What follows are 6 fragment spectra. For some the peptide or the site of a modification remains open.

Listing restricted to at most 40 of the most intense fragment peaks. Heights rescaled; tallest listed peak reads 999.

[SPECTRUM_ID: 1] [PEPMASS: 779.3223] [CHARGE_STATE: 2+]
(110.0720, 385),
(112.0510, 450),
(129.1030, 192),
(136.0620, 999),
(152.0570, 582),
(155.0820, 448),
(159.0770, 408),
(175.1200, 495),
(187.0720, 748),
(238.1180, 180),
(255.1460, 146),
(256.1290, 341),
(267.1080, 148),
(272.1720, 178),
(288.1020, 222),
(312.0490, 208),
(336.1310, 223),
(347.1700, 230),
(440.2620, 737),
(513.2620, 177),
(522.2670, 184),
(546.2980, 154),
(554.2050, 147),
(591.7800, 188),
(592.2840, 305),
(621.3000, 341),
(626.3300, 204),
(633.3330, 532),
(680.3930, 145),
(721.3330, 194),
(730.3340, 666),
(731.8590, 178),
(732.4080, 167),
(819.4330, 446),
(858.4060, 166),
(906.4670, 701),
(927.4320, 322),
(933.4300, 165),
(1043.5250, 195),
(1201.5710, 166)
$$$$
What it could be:
1. SMS[+79.9663]EHSSVSGGGLSR | 90%
2. S[+79.9663]MSEHSSVSGGGLSR | 5%
The doubt is over which residue is modified.
Error: +0.6 ppm | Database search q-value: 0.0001
Ion assignments for the leading candidate: {"y1": 175.12, "y6": 546.30, "y7": 633.33, "y8": 732.41, "y9": 819.43, "y10": 906.47, "y11": 1043.53, "y11^2+": 522.27, "y11-H2O^2+": 513.26, "y13-H3PO4^2+": 621.30, "b3-H3PO4": 288.10, "b5-H3PO4": 554.21, "p-H3PO4^2+": 730.33, "Imm-H": 110.07}

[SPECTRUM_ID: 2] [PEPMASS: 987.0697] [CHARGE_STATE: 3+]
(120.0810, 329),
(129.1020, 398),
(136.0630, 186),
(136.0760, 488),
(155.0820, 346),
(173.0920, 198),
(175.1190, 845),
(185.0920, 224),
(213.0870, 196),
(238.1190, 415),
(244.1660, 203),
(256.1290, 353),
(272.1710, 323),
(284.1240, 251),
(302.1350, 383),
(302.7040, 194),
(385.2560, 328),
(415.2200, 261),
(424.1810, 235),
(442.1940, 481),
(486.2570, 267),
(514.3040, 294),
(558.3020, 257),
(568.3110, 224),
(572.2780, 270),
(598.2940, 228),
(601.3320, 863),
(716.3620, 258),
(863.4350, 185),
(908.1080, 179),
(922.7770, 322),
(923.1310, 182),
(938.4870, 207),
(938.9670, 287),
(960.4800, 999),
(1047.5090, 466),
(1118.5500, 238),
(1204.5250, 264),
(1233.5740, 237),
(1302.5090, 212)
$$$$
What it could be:
1. RTQT[+79.9663]EATSDS[+79.9663]YPGTADASPFDSPLER | 20%
2. RT[+79.9663]QTEATSDS[+79.9663]YPGTADASPFDSPLER | 15%
3. RTQT[+79.9663]EATS[+79.9663]DSYPGTADASPFDSPLER | 10%
4. RT[+79.9663]QTEATS[+79.9663]DSYPGTADASPFDSPLER | 10%
The doubt is over which residue is modified.
Ion assignments for the leading candidate: {"y1": 175.12, "y4": 514.30, "y5": 601.33, "y6": 716.36, "y7": 863.44, "y8": 960.48, "y9": 1047.51, "y10": 1118.55, "y11": 1233.57, "b5-H3PO4": 598.29, "b11-H3PO4": 1302.51, "int PG": 155.08, "int AT": 173.09, "int SP": 185.09, "int PGT-H2O": 238.12, "int PGT": 256.13, "int EAT-H2O": 284.12, "int EAT": 302.14, "int PGTAD": 442.19, "Imm-F": 120.08, "Imm-Y": 136.08}

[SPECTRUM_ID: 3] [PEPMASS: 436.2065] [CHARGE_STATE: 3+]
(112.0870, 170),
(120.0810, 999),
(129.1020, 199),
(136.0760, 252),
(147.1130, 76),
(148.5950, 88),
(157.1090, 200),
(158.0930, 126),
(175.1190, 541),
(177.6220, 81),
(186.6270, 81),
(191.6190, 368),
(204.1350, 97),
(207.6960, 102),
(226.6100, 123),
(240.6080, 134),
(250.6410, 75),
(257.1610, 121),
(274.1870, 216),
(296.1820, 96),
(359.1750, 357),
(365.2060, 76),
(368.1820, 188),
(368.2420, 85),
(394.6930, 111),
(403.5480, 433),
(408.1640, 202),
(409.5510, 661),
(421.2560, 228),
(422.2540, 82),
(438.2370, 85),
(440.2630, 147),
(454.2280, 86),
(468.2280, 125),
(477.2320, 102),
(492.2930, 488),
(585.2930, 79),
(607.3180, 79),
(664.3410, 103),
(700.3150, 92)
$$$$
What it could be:
1. RRS[+79.9663]YGDAFVR | 99%
Error: -0.2 ppm | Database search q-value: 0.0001
Ion assignments: {"y1": 175.12, "y2": 274.19, "y3": 421.26, "y4": 492.29, "y5": 607.32, "y6": 664.34, "b2^2+": 157.11, "b3^2+": 240.61, "b6^2+": 408.16, "y1-NH3": 158.09, "y2-NH3": 257.16, "b2-NH3": 296.18, "b2-NH3^2+": 148.60, "b3-H3PO4^2+": 191.62, "b6-H3PO4^2+": 359.18, "b7-H3PO4^2+": 394.69, "b8-H3PO4^2+": 468.23, "p-H3PO4^3+": 403.55, "Imm-R-NH3": 112.09, "Imm-F": 120.08, "Imm-Y": 136.08}

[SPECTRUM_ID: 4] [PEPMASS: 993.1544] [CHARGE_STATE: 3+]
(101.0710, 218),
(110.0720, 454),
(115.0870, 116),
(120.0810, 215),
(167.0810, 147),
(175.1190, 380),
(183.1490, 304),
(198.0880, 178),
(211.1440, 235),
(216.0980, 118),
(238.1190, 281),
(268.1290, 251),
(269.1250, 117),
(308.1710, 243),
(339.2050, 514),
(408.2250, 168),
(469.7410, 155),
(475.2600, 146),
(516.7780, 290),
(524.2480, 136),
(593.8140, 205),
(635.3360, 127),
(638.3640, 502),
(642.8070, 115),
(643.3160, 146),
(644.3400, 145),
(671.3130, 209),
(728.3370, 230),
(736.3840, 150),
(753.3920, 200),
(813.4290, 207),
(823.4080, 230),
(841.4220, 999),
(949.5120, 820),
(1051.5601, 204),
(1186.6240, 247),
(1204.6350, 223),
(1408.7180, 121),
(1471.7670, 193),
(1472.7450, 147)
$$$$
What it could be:
1. LGHSEFGLPIQSAAPSTPGT[+79.9663]PVDSTFKR | 98%
Error: +1.0 ppm
Ion assignments: {"y1": 175.12, "y5": 638.36, "y6": 753.39, "y8": 949.51, "y8^2+": 475.26, "y11^2+": 642.81, "b3": 308.17, "b5": 524.25, "b6": 671.31, "b7": 728.34, "b8": 841.42, "b9^2+": 469.74, "b10": 1051.56, "b14": 1408.72, "y9-H3PO4^2+": 516.78, "y11-H3PO4": 1186.62, "y11-H3PO4^2+": 593.81, "y12-H3PO4^2+": 644.34, "y14-H3PO4": 1471.77, "y14-H3PO4^2+": 736.38, "b8-H2O": 823.41, "a8": 813.43, "int LP-CO": 183.15, "int QS-H2O": 198.09, "int LP": 211.14, "int QS": 216.10, "int PIQ": 339.21, "Imm-Q": 101.07, "Imm-H": 110.07, "Imm-F": 120.08}

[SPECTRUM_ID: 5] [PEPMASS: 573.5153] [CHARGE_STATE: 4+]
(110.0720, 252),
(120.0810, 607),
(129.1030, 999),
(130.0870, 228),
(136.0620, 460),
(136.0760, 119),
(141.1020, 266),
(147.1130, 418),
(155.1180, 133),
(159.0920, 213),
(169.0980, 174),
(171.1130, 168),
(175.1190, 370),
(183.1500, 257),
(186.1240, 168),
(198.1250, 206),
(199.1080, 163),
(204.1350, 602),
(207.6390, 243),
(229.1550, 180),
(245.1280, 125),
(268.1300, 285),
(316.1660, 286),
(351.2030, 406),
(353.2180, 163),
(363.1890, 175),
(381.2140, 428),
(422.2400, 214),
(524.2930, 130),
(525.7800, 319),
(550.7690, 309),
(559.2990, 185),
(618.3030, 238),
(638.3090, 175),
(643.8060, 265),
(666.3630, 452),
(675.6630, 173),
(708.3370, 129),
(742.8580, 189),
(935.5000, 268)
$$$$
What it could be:
1. APIDRSS[+79.9663]PTWGGRPDQPMSR | 75%
2. APIDRS[+79.9663]SPTWGGRPDQPMSR | 10%
The doubt is over which residue is modified.
Ion assignments for the leading candidate: {"y1": 175.12, "y5": 618.30, "y10^2+": 550.77, "y11^2+": 643.81, "y13^2+": 742.86, "b2": 169.10, "y2-NH3": 245.13, "a2": 141.10, "Imm-W": 159.09}

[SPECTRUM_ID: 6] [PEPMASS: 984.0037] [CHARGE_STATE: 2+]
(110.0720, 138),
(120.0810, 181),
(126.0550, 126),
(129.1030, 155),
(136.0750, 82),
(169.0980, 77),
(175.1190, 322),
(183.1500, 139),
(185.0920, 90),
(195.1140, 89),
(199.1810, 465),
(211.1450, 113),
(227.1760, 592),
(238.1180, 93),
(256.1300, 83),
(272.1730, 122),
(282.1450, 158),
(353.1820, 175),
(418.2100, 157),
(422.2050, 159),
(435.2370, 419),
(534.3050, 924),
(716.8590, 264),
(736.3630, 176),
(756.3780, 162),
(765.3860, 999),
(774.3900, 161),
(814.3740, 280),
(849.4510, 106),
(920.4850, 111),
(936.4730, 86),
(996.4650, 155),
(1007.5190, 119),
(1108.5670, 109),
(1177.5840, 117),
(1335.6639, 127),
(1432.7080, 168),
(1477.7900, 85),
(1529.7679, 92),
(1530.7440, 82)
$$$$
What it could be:
1. LLLPPSAS[+79.9663]TSALSDVPYR | 75%
2. LLLPPS[+79.9663]ASTSALSDVPYR | 10%
The doubt is over which residue is modified.
Ion assignments for the leading candidate: {"y1": 175.12, "y3": 435.24, "y4": 534.31, "y6": 736.36, "y7": 849.45, "y8": 920.49, "y9": 1007.52, "y10": 1108.57, "y15^2+": 814.37, "b2": 227.18, "y3-NH3": 418.21, "y11-H3PO4": 1177.58, "y13-H3PO4": 1335.66, "y14-H3PO4": 1432.71, "y14-H3PO4^2+": 716.86, "y15-H3PO4": 1529.77, "y15-H3PO4^2+": 765.39, "a2": 199.18, "int LP-CO": 183.15, "int PS": 185.09, "int PP": 195.11, "int LP": 211.15, "int PSA-H2O": 238.12, "int PSA": 256.13, "int PPS": 282.15, "int PPSA": 353.18, "Imm-Y": 136.08}

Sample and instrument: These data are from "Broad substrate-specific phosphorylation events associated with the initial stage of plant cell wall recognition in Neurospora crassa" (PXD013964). Sample origin: Neurospora crassa. The study asks how Neurospora crassa changes protein phosphorylation in the first minutes after sensing plant cell wall-related sugars. Sucrose-grown wild-type mycelium was starved briefly, then shifted for 2 min to D-galacturonic acid plus L-rhamnose, D-glucose, D-xylose, cellobiose or glucomannodextrins, or kept for 1 h without carbon, with 4 biological replicates. Global proteome and IMAC-enriched phosphoproteome were measured label-free. Cleaved with trypsin. Measured on Q Exactive.